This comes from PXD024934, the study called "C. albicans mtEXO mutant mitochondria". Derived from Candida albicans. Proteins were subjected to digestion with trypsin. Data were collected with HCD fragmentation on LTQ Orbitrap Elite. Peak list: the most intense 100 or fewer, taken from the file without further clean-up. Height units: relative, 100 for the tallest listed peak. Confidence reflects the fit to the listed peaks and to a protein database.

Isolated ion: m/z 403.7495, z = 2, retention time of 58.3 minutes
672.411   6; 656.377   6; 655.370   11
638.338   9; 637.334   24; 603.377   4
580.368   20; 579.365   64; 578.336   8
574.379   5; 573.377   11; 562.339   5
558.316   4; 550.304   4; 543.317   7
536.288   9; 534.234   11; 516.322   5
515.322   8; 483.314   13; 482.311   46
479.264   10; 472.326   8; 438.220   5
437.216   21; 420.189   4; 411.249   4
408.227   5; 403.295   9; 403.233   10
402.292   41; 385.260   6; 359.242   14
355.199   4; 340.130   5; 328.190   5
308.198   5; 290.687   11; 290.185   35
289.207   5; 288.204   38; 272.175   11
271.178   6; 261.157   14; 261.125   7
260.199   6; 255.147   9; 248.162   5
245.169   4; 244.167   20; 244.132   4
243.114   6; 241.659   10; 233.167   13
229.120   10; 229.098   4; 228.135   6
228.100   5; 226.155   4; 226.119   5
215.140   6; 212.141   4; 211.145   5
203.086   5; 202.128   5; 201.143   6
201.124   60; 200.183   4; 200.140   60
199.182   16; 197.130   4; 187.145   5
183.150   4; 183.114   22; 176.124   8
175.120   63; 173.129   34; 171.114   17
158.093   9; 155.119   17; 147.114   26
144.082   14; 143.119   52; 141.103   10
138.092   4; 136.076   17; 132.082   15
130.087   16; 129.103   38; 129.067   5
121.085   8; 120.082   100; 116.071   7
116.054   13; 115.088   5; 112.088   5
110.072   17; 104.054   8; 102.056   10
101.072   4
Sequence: NLPPLPR [fairly high, 95%]
Modified residues: none
Chemical formula: C37H63N11O9
Mass error: +4.2 ppm
Explained intensity: 28%
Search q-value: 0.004
Protein's organism: Candida albicans
Order not fixed by the main ion series: N1-L2
Fragment ions:
y(1): 175.120
y(2): 272.175
y(3): 385.260
y(4): 482.311
y(4)++: 241.659
y(5): 579.365
y(5)++: 290.185
b(2): 228.135
y(1)-NH3: 158.093
y(2)-NH3: 255.147
y(5)-NH3: 562.339
a(2): 200.140
int(LPP): 308.198
Imm-R-NH3: 112.088
y(1) iso1: 176.124
a(2) iso1: 201.143
y(5)++ iso1: 290.687
y(4) iso1: 483.314
y(5) iso1: 580.368